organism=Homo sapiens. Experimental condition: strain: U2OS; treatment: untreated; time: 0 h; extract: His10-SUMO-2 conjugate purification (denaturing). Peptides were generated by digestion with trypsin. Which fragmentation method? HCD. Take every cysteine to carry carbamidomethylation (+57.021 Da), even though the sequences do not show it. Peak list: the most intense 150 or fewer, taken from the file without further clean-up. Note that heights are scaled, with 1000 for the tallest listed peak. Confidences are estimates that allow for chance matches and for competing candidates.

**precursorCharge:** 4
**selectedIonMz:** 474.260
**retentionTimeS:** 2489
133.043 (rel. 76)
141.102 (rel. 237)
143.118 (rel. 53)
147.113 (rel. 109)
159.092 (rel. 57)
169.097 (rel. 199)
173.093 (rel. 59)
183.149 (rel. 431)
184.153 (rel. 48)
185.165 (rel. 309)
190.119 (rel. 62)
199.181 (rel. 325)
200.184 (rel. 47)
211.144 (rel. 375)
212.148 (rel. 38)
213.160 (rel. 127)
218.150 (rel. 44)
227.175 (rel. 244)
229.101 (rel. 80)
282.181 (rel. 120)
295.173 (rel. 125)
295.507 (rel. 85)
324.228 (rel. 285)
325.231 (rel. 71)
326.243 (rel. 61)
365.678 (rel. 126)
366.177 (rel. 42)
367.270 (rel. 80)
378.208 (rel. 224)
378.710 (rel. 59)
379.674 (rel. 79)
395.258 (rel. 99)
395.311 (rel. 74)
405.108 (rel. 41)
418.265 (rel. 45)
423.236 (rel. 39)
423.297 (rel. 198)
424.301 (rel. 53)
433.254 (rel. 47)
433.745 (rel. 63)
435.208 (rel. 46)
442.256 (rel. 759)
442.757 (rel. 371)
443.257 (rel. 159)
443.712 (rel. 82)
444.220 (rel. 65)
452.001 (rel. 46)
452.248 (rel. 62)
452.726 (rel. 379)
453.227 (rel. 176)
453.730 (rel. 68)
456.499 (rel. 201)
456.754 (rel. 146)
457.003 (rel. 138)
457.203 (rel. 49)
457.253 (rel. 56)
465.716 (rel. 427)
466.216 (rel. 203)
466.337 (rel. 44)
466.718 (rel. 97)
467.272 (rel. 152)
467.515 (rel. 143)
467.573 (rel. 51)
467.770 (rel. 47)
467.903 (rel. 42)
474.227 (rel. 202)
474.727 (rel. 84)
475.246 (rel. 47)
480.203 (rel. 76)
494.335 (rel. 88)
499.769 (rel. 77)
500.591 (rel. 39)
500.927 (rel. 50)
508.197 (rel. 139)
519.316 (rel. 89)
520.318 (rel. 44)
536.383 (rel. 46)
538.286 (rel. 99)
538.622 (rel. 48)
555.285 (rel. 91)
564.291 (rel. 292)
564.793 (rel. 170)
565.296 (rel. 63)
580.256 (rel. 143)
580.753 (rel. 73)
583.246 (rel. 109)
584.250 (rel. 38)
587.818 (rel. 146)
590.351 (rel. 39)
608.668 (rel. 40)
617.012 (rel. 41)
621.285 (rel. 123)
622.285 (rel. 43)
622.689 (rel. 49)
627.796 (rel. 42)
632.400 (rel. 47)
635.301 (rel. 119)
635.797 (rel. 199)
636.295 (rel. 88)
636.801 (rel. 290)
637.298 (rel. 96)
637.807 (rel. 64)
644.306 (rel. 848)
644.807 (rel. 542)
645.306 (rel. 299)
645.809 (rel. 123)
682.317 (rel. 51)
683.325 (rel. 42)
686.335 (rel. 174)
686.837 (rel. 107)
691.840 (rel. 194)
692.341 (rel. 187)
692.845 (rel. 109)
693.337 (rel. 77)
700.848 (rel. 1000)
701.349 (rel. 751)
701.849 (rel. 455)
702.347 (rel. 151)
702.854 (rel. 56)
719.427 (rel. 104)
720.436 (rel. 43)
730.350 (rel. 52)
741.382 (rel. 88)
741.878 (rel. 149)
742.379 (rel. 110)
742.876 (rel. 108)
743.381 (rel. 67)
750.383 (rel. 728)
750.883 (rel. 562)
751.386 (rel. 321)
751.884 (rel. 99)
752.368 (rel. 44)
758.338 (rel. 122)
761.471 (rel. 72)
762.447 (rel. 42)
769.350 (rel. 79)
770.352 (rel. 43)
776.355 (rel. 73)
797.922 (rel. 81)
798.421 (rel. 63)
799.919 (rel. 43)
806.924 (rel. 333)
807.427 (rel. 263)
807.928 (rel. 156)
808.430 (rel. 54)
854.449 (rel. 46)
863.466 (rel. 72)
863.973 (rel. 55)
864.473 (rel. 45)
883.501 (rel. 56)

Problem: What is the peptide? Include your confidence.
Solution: APLLVLCEDHRGRMVK
Estimated probability: 0.99

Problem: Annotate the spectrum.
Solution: 133.043 = imm. C(cam) | 141.102 = a2 | 147.113 = y1 | 169.097 = b2 | 183.149 = int. PL-CO | 184.153 = int. PL-CO iso1 | 185.165 = int. LV-CO | 199.181 = int. LL-CO | 200.184 = int. LL-CO iso1 | 211.144 = int. PL | 212.148 = int. PL iso1 | 213.160 = int. LV | 227.175 = int. LL | 282.181 = b3 | 295.173 = y7^3+ | 295.507 = y7^3+ iso1 | 324.228 = int. PLL | 325.231 = int. PLL iso1 | 326.243 = int. LLV | 405.108 = int. CED | 423.297 = int. PLLV | 424.301 = int. PLLV iso1 | 433.745 = y7-NH3^2+ | 442.256 = y7^2+ | 442.757 = y7^2+ iso1 | 443.257 = y7^2+ iso2 | 456.499 = y15^4+ | 456.754 = y15^4+ iso1 | 457.003 = y15^4+ iso2 | 457.253 = y15^4+ iso3 | 466.216 = int. DHRG | 466.337 = a5 | 494.335 = b5 | 499.769 = y8^2+ | 500.591 = y12^3+ | 500.927 = y12^3+ iso1 | 536.383 = int. PLLVL | 538.286 = y13^3+ | 538.622 = y13^3+ iso1 | 555.285 = y9-H2O^2+ | 564.291 = y9^2+ | 564.793 = y9^2+ iso1 | 565.296 = y9^2+ iso2 | 635.301 = y10-H2O^2+ | 635.797 = y10-NH3^2+ | 636.295 = y10-NH3^2+ iso1 | 644.306 = y10^2+ | 644.807 = y10^2+ iso1 | 645.306 = y10^2+ iso2 | 645.809 = y10^2+ iso3 | 691.840 = y11-H2O^2+ | 692.341 = y11-H2O^2+ iso1 | 692.845 = y11-H2O^2+ iso2 | 700.848 = y11^2+ | 701.349 = y11^2+ iso1 | 701.849 = y11^2+ iso2 | 702.347 = y11^2+ iso3 | 741.382 = y12-H2O^2+ | 741.878 = y12-H2O^2+ iso1 | 742.379 = y12-H2O^2+ iso2 | 742.876 = y12-H2O^2+ iso3 | 750.383 = y12^2+ | 750.883 = y12^2+ iso1 | 751.386 = y12^2+ iso2 | 751.884 = y12^2+ iso3 | 797.922 = y13-H2O^2+ | 798.421 = y13-H2O^2+ iso1 | 806.924 = y13^2+ | 807.427 = y13^2+ iso1 | 807.928 = y13^2+ iso2 | 808.430 = y13^2+ iso3 | 863.466 = y14^2+ | 863.973 = y14^2+ iso1 | 864.473 = y14^2+ iso2 | 883.501 = y7